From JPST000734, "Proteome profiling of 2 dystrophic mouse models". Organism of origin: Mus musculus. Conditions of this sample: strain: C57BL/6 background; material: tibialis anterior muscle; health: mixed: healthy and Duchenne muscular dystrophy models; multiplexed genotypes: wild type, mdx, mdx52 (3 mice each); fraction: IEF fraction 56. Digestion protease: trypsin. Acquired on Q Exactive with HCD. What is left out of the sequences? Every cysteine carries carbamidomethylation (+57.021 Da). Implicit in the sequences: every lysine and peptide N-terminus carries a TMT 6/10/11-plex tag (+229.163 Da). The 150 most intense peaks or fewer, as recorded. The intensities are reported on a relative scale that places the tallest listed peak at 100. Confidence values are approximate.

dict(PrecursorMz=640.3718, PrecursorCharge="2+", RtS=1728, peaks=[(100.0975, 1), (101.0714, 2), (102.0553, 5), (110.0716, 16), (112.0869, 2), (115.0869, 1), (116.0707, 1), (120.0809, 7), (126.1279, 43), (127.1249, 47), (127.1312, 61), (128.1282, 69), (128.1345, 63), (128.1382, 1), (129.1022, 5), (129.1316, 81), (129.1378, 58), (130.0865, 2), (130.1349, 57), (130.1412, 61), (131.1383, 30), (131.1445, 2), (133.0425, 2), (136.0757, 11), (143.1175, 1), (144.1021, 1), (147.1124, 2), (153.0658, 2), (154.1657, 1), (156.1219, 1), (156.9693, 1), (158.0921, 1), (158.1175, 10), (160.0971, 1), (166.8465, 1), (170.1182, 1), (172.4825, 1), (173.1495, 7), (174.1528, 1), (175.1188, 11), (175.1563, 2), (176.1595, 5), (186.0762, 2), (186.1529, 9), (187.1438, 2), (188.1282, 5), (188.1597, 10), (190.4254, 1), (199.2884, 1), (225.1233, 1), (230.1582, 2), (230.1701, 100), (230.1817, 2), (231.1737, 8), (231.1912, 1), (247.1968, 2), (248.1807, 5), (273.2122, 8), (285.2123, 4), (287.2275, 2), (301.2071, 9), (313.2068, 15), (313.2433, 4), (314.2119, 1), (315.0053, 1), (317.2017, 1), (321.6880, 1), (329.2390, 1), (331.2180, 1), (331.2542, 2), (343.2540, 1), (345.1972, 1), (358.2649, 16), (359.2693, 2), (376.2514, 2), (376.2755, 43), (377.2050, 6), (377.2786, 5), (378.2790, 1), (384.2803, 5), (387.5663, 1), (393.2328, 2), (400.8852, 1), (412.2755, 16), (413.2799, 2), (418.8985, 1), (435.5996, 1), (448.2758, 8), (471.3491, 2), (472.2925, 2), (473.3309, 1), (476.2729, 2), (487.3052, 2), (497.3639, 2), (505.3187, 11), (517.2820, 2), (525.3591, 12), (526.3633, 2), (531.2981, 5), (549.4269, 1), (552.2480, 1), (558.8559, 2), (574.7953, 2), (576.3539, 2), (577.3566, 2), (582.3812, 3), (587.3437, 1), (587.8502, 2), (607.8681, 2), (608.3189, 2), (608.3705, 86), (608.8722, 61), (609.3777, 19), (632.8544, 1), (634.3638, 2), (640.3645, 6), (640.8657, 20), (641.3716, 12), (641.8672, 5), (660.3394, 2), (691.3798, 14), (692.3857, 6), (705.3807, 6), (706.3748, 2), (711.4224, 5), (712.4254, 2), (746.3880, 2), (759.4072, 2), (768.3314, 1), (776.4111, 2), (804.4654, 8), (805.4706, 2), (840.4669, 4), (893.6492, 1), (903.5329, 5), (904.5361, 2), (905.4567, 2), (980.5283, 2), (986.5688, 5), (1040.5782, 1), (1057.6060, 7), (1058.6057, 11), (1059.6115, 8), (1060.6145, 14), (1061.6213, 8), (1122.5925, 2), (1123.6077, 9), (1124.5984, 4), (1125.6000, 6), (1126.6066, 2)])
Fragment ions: 230.1701 tag ion, 608.3705 precursor-CH4SO++, 129.1316 reporter ion, 128.1282 reporter ion, 128.1345 reporter ion, 608.8722 precursor-CH4SO++ isotope, 130.1412 reporter ion, 127.1312 reporter ion, 129.1378 reporter ion, 130.1349 reporter ion, 127.1249 reporter ion, 126.1279 reporter ion, 376.2755 y1, 131.1383 reporter ion, 609.3777 precursor-CH4SO++ 2nd isotope, 358.2649 y1-H2O, 412.2755 b2-CH4SO, 691.3798 y4, 525.3591 b3-CH4SO, 505.3187 y2, 231.1737 tag ion isotope, 448.2758 a2, 804.4654 y5, 377.2050 b1, 640.3645 precursor++, 692.3857 y4 isotope, 377.2786 y1 isotope, 903.5329 y6, 711.4224 b5-CH4SO, 102.0553 E immonium, 840.4669 b6-CH4SO, 582.3812 b4-CH4SO, 359.2693 y1-H2O isotope, 904.5361 y6 isotope, 487.3052 y2-H2O, 131.1445 reporter ion, 712.4254 b5-CH4SO isotope, 476.2729 b2, 805.4706 y5 isotope, 634.3638 y3, 413.2799 b2-CH4SO isotope, 526.3633 b3-CH4SO isotope, 128.1382 reporter ion, 378.2790 y1 2nd isotope
Best hit: M[Oxidation]VIGEEK (prob. 0.99)
Modifications: oxidation on M1
Chemical formula: C50[13C]8H100N10[15N]2O17S
Monoisotopic mass: 1278.7259 Da
Precursor error: +2.4 ppm
Share of listed intensity explained: 73%
Backbone bonds with an ion: 6 of 6
Protein match: Phosphatidate cytidylyltransferase, mitochondrial (Tamm41, Q3TUH1)
Location: 192-198
Organism: Mus musculus
Neutral mass: 1278.729 Da
Stretches of unproven order: none